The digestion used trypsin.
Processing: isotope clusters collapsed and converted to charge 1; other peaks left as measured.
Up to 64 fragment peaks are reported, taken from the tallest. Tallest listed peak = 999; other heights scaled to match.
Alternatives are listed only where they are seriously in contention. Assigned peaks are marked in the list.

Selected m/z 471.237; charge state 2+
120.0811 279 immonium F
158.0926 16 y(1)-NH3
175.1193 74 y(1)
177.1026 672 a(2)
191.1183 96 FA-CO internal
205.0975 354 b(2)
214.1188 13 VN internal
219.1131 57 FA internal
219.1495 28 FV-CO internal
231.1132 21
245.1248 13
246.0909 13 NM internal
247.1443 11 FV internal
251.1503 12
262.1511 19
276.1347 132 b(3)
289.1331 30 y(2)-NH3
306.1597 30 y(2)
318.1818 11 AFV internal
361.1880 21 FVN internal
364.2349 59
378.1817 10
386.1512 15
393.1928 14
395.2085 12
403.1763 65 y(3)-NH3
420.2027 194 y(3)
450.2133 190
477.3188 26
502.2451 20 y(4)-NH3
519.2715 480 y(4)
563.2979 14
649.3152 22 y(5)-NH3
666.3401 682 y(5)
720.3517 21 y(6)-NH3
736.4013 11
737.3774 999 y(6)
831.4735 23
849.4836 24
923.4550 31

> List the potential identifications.
GFAFVNMR
How sure: 0.99
Alternative assignments: n/a

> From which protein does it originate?
ELAV-like protein 1 (LOC118267437, A0A9R0EJ76, Spodoptera frugiperda), residues 336 to 343; it is shared, with other genes numbering 2.

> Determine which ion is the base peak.
Peak at m/z 737.3774, assigned y(6): the last 6 residues (AFVNMR), charge 1+.